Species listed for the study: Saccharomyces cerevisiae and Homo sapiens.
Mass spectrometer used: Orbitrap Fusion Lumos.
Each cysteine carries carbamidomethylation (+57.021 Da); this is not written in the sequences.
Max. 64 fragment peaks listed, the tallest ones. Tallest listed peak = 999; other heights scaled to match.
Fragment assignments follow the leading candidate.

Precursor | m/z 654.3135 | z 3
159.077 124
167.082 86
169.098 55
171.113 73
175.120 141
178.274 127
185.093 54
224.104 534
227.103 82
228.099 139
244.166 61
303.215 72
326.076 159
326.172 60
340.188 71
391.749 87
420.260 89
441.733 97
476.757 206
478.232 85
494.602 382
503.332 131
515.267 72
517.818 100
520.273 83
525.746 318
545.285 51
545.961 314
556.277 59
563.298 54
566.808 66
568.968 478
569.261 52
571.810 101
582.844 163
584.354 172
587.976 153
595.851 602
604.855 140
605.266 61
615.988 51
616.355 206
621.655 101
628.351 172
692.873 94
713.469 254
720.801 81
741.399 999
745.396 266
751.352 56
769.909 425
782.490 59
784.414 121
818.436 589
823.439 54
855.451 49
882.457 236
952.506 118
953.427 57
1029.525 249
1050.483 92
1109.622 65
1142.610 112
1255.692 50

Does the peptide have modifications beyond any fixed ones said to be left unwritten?
Yes, this peptide has phosphorylation on S3.

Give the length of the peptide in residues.
The peptide is 17 residues long.

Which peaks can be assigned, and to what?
[(159.077, "b2"), (175.120, "y1"), (227.103, "internal-PE"), (228.099, "b3-98"), (303.215, "y2"), (326.076, "b3"), (340.188, "internal-PEL"), (441.733, "y7(2+)"), (515.267, "y8(2+)"), (545.961, "y14(3+)"), (563.298, "y9-17(2+)"), (571.810, "y9(2+)"), (616.355, "y5"), (621.655, "p-98(3+)"), (628.351, "y10(2+)"), (692.873, "y11(2+)"), (741.399, "y12(2+)"), (745.396, "y6"), (769.909, "y13(2+)"), (818.436, "y14(2+)"), (882.457, "y7"), (1029.525, "y8"), (1142.610, "y9"), (1255.692, "y10")]

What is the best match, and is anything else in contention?
TGS(+79.97)PGPELLFHEGQQKR
Estimated confidence: highly likely